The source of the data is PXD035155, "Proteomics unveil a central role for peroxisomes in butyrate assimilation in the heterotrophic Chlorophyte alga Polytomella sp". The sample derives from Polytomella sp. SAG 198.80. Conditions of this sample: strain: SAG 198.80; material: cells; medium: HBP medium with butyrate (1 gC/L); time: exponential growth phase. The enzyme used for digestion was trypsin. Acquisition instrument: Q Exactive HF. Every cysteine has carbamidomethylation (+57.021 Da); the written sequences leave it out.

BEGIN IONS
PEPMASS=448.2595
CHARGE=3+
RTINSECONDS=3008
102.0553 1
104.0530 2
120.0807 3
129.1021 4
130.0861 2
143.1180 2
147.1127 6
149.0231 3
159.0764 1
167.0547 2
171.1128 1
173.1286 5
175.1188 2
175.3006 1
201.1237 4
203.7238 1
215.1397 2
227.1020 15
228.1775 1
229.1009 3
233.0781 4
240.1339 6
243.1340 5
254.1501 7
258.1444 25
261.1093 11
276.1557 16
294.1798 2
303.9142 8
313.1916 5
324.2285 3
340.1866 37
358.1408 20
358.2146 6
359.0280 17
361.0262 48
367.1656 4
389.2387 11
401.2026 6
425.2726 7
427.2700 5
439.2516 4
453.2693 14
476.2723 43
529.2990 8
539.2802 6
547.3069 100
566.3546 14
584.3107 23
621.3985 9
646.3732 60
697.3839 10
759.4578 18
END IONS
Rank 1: LLMPELVASIEK
Assignment confidence: near certain, 99%
Modified residues: none | Formula: C61H107N13O18S | Theoretical neutral mass: 1341.7578 Da | Mass error: -0.8 ppm | Intensity explained: 69% | Cleavages seen: 8 of 11 | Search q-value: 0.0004 | Stretches of unproven order: L1-M3, P4-E5
Fragment assignments: y1 147.1127; y2 276.1557; y3 389.2387; y4 476.2723; y5 547.3069; y6 646.3732; y7 759.4578; b3 358.2146; b5 584.3107; y1-H2O 129.1021; y1-NH3 130.0861; y2-H2O 258.1444; y5-H2O 529.2990; int. VA-CO 143.1180; int. AS 159.0764; int. VA 171.1128; int. SI-CO 173.1286; int. SI 201.1237; int. EL-CO 215.1397; int. PE 227.1020; int. MP 229.1009; int. EL 243.1340; int. PEL 340.1866; int. MPE 358.1408; int. ASIE 401.2026; int. PELV 439.2516; imm. E 102.0553; imm. M 104.0530